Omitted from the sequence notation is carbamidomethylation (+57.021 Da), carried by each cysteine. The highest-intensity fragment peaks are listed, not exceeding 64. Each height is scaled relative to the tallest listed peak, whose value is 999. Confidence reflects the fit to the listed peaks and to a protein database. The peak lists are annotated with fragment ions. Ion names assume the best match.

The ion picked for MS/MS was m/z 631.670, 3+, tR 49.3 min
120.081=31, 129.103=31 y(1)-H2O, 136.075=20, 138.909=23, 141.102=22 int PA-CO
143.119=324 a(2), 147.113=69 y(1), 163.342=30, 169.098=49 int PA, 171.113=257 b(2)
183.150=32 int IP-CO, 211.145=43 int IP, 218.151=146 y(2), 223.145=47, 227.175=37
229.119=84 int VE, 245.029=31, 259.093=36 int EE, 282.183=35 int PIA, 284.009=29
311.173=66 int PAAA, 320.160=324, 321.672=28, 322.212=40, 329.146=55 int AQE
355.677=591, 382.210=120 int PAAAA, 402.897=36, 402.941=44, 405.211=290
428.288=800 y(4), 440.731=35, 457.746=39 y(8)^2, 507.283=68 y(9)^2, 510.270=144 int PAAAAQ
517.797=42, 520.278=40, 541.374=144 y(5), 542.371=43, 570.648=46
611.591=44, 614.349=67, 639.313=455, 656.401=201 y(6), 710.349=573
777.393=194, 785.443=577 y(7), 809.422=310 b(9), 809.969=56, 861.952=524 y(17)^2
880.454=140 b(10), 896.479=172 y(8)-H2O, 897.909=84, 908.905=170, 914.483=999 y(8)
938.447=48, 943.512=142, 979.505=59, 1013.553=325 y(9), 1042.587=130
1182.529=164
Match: AVPAAAAQEAVEEDIPIAK (prob. 99%)
Mods: none
Elemental formula: C83H137N21O29
Monoisotopic mass: 1891.9891 Da
Bond coverage: 10 of 18
Organism: Homo sapiens

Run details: The sample was taken from Homo sapiens. Fragmented by HCD.